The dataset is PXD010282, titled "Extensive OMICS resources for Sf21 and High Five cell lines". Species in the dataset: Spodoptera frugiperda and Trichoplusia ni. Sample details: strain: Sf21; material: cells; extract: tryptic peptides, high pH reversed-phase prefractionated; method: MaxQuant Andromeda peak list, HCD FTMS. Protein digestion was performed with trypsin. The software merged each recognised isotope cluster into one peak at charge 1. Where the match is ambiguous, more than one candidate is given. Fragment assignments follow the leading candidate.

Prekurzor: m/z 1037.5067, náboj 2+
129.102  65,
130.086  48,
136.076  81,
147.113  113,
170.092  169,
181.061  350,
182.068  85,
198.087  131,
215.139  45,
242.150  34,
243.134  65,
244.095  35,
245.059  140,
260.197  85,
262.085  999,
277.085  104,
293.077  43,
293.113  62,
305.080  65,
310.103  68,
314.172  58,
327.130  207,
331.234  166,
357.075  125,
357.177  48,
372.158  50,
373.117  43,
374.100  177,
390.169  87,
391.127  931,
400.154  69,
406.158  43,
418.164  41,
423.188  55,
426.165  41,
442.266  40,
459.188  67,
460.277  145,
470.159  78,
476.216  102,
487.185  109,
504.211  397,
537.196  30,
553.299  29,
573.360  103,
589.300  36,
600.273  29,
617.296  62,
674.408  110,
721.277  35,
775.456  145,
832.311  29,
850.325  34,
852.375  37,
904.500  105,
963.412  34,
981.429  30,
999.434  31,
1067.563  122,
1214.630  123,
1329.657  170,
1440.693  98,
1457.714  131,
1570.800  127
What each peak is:
y1: 147.113
y2: 260.197
y3: 331.234
y4: 460.277
y5: 573.360
y6: 674.408
y7: 775.456
y8: 904.500
y9: 1067.563
y10: 1214.630
y11: 1329.657
y12: 1457.714
y13: 1570.800
b2: 262.085
b3: 391.127
b4: 504.211
b5: 617.296
y1-H2O: 129.102
y1-NH3: 130.086
y4-H2O: 442.266
y12-NH3: 1440.693
b2-CH4SO: 198.087
b2-NH3: 245.059
b3-CH4SO: 327.130
b3-H2O: 373.117
b3-NH3: 374.100
b4-NH3: 487.185
b5-CH4SO: 553.299
b5-NH3: 600.273
a4: 476.216
a5: 589.300
TL internal: 215.139
LQ internal: 242.150
EL internal: 243.134
QD internal: 244.095
M(ox)E internal: 277.085
YE internal: 293.113
LEA internal: 314.172
LQD internal: 357.177
M(ox)EL-H2O internal: 372.158
M(ox)EL internal: 390.169
DFY internal: 426.165
imm. Y: 136.076
Peptide: NM(ox)ELLQDFYETTLEALK
Chance of being right: 99%
Could also be: none in contention
Elemental formula: C92H144N20O32S | Precursor mass error: +0.6 ppm | Explained intensity: 80% | Backbone bonds with an ion: 15 of 16 | Neutral mass: 2072.999 Da